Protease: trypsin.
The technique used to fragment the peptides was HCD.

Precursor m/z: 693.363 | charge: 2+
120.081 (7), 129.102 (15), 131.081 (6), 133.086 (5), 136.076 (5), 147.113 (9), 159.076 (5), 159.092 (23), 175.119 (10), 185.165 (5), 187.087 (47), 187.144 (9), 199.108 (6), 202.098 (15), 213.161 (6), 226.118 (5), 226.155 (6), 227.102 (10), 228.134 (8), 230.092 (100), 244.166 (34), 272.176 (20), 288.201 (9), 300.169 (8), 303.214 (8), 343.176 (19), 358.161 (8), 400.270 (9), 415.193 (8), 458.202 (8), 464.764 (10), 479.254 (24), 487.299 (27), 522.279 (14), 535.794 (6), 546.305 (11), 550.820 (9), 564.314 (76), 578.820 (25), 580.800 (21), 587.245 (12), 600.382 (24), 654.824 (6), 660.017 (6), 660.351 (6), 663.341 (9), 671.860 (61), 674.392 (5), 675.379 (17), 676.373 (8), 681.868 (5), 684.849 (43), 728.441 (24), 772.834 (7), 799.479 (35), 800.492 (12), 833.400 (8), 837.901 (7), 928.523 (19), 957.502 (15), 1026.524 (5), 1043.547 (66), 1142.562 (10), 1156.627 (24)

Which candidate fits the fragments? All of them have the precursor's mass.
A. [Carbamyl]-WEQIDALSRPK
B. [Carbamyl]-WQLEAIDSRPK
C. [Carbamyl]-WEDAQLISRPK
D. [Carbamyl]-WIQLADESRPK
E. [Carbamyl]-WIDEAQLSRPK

E = [Carbamyl]-WIDEAQLSRPK. Ion matches (b and y): 9 for A, 8 for B, 9 for C, 11 for D and 18 for E.

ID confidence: 0.99
Peak identities: 147.113 is y1 | 244.166 is y2 | 400.270 is y3 | 487.299 is y4 | 600.382 is y5 | 728.441 is y6 | 799.479 is y7 | 928.523 is y8 | 464.764 is y8²⁺ | 1043.547 is y9 | 522.279 is y9²⁺ | 1156.627 is y10 | 578.820 is y10²⁺ | 230.092 is b1 | 343.176 is b2 | 458.202 is b3 | 587.245 is b4 | 1142.562 is b9 | 129.102 is y1-H2O | 226.155 is y2-H2O | 1026.524 is y9-NH3 | 202.098 is a1 | 684.849 is precursor-NH3²⁺ | 358.161 is IDE internal | 159.092 is immonium W